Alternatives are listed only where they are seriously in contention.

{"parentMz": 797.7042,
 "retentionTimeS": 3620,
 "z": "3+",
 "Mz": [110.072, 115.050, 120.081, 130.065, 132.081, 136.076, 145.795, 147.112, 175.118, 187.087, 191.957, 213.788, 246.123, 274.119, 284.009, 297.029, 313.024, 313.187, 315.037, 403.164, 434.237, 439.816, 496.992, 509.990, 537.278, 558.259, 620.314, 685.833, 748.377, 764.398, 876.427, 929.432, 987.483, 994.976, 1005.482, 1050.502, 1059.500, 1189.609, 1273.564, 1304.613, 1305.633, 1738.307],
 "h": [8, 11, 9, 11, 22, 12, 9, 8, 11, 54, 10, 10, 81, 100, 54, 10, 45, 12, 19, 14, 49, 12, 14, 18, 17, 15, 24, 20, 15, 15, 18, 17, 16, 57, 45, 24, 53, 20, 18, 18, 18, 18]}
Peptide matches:
* SWEFTEAHVDAIEQQWTGTR (very high)
Mods: none | Theoretical neutral mass: 2390.0927 Da | Precursor mass error: -0.8 ppm | Bonds covered: 11 of 19 | Protein's organism: Homo sapiens | Observed mass: 2390.091 Da | Residues whose order the peaks leave open: S1-W2, F4-V9, T17-T19
Fragment matches: {"y(1)": 175.118, "y(4)": 434.237, "y(5)": 620.314, "y(6)": 748.377, "y(7)": 876.427, "y(8)": 1005.482, "y(10)": 1189.609, "y(11)": 1304.613, "y(17) 2+": 994.976, "y(18) 2+": 1059.500, "b(2)": 274.119, "b(3)": 403.164, "b(11)": 1273.564, "y(8)-H2O": 987.483, "y(18)-H2O 2+": 1050.502, "a(2)": 246.123, "imm(H)": 110.072, "imm(F)": 120.081}

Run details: organism=Homo sapiens. The experiment used HCD for fragmentation.